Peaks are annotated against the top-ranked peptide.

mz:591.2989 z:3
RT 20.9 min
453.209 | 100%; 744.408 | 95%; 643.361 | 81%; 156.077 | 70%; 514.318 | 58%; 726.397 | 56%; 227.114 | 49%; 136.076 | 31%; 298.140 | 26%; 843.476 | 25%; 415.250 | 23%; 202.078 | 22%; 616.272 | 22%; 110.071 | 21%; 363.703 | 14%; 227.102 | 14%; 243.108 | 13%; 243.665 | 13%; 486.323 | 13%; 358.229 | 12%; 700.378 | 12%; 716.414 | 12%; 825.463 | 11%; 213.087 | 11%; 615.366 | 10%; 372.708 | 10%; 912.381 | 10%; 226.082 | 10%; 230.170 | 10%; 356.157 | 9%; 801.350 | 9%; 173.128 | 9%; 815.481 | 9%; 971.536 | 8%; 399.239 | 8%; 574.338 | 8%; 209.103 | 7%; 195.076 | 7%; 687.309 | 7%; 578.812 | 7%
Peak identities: 453.209 -> y4, 744.408 -> b5, 643.361 -> b4, 156.077 -> y1, 514.318 -> b3, 726.397 -> b5-H2O, 227.114 -> y2, 136.076 -> imm Y, 298.140 -> internal PEA, 843.476 -> b6, 415.250 -> b2, 616.272 -> y5, 110.071 -> imm H, 227.102 -> internal PE, 243.108 -> internal QN, 486.323 -> a3, 358.229 -> b1, 716.414 -> a5, 825.463 -> b6-H2O, 615.366 -> a4, 912.381 -> y8-NH3, 230.170 -> intact tag, 356.157 -> y3, 801.350 -> y7, 815.481 -> a6, 971.536 -> b7, 209.103 -> y2-H2O, 687.309 -> y6
Peptide call: [TMT6plex]-QGVETVQNAYPEAH - 0.99
Precursor error: +0.5 ppm; Bond coverage: 13 of 13; From protein: Uracil phosphoribosyltransferase (EU348_05710, A0A411DK23); Position in protein: 169-182

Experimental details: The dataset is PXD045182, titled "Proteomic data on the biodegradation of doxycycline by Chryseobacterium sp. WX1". organism=Chryseobacterium sp. P567. Sample details: strain: WX1; material: cells; time: 24 h; medium: doxycycline degradation medium. Proteins were cut into peptides with trypsin. Instrument: Orbitrap Exploris 480, HCD.